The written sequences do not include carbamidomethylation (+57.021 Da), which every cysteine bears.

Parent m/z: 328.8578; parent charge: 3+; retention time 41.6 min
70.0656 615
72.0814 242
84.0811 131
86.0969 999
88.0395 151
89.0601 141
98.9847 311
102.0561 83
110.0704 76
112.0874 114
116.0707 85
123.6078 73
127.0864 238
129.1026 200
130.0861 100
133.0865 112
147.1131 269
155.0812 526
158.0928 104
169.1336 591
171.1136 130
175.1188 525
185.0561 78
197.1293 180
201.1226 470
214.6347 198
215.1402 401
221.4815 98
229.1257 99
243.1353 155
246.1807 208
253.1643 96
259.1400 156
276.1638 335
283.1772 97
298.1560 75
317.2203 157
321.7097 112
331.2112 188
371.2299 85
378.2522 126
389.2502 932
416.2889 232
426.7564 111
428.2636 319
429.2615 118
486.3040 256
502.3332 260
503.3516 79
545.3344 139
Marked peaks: 70.0656 -> imm. P; 86.0969 -> imm. L/I; 88.0395 -> a1+; 112.0874 -> imm. R-NH3; 158.0928 -> y1-NH3+; 175.1188 -> y1+; 259.1400 -> y2-NH3+; 276.1638 -> y2+; 321.7097 -> y5++; 378.2522 -> y6++; 389.2502 -> y3+; 426.7564 -> y7-NH3++; 486.3040 -> y4+
Best hit: DNLRPLTR
Confidence: high
Elemental formula: C41H73N15O13 | Calculated mass: 983.5512 Da | Precursor error: +0.3 ppm | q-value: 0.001 | From protein: Pseudouridine synthase (rluB, A0A0H2ZM97) | Organism: Streptococcus pneumoniae | Stretches of unproven order: D1-N2

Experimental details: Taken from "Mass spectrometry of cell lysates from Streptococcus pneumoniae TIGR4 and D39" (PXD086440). The study's record names Streptococcus pneumoniae TIGR4 and Streptococcus pneumoniae D39. Cell lysates of Streptococcus pneumoniae strains TIGR4, a TIGR4 prp deletion mutant and D39 were fractionated by size-exclusion chromatography to identify an unknown protease. Protein bands from SDS-PAGE of the collected fractions were excised and identified by LC-MS/MS. Recorded for this sample: strain: TIGR4; genotype: wild type; material: cell lysate; extract: size-exclusion fractions 4-5, >10 kDa, SDS-PAGE band. Protease used: trypsin. MS used: Q Exactive HF.